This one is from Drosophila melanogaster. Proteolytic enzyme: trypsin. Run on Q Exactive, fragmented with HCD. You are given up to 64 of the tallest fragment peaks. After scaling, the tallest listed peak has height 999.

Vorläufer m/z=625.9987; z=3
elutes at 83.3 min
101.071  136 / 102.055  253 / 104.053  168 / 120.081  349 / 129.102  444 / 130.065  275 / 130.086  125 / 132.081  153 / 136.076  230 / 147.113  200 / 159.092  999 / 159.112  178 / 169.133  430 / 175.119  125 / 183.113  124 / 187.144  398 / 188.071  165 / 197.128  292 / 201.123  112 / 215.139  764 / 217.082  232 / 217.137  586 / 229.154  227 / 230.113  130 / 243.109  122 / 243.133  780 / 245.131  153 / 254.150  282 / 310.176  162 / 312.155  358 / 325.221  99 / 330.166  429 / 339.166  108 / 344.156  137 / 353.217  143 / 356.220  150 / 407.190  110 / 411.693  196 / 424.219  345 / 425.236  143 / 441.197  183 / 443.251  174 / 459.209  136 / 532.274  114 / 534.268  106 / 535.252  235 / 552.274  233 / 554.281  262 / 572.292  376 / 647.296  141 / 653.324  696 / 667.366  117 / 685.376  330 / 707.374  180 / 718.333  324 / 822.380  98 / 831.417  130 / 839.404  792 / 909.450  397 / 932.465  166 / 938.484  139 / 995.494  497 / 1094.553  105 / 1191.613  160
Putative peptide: LEISELPVGVWTQNYK [firm, 99%]
Elemental formula: C87H134N20O26
Monoisotopic mass: 1874.9778 Da
Precursor error: -1.9 ppm
Share of listed intensity explained: 72%
Bond coverage: 13 of 15
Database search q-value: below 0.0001
Taxon: Drosophila melanogaster
Fragment ions:
101.071,Q immonium
102.055,E immonium
129.102,y1-H2O+
130.086,y1-NH3+
136.076,Y immonium
147.113,y1+
159.092,W immonium
169.133,internal-PV-CO
183.113,internal-IS-H2O
197.128,internal-PV
201.123,internal-IS
215.139,a2+
217.082,internal-SE
230.113,internal-TQ
243.109,internal-QN
243.133,b2+
254.150,internal-PVG
310.176,y2+
312.155,internal-EIS-H2O
330.166,internal-EIS
344.156,internal-TQN
353.217,internal-PVGV
356.220,b3+
407.190,y3-NH3+
411.693,y6-NH3++
424.219,y3+
425.236,b4-H2O+
443.251,b4+
459.209,internal-EISE
534.268,y4-H2O+
535.252,y4-NH3+
552.274,y4+
554.281,b5-H2O+
572.292,b5+
653.324,y5+
667.366,b6-H2O+
685.376,b6+
822.380,y6-NH3+
839.404,y6+
995.494,y8+
1094.553,y9+
1191.613,y10+